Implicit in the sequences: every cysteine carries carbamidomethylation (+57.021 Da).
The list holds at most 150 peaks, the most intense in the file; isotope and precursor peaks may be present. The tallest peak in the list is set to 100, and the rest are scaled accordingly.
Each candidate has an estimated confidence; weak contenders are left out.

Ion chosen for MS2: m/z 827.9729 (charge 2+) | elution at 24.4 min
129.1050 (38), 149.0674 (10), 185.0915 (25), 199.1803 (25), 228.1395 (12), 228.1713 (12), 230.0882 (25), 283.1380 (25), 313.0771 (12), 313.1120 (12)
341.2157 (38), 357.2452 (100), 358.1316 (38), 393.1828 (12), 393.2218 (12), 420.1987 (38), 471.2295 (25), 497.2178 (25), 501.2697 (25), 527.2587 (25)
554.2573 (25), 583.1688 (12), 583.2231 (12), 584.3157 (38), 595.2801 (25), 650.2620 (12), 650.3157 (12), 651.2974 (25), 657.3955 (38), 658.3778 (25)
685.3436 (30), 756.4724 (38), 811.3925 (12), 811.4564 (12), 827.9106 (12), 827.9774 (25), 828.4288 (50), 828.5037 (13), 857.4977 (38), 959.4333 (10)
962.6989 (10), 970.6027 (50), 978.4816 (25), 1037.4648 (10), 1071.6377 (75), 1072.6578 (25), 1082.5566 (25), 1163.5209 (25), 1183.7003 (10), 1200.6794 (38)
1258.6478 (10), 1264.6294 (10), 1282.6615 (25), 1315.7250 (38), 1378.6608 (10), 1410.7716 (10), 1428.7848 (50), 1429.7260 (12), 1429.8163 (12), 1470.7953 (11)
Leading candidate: ILNNETITVDGKPIK
Confidence: 99%
PTMs: none
Molecular formula: C73H127N19O24
Error: +0.7 ppm
Share of listed intensity explained: 38%
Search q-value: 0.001
Organism: Cicer arietinum
Measured neutral mass: 1653.931 Da
Marked peaks: 199.18 a2, 341.22 b3, 357.25 y3, 358.13 internal NNE, 657.40 y6, 685.34 b6, 756.47 y7, 857.50 y8, 970.60 y9, 1071.64 y10, 1200.68 y11, 1410.77 y13-H2O, 1428.78 y13

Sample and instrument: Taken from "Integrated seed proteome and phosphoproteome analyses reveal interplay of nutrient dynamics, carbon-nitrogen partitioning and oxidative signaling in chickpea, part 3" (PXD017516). The sample under study is from Cicer arietinum. Digest: trypsin. Spectra from TripleTOF 6600.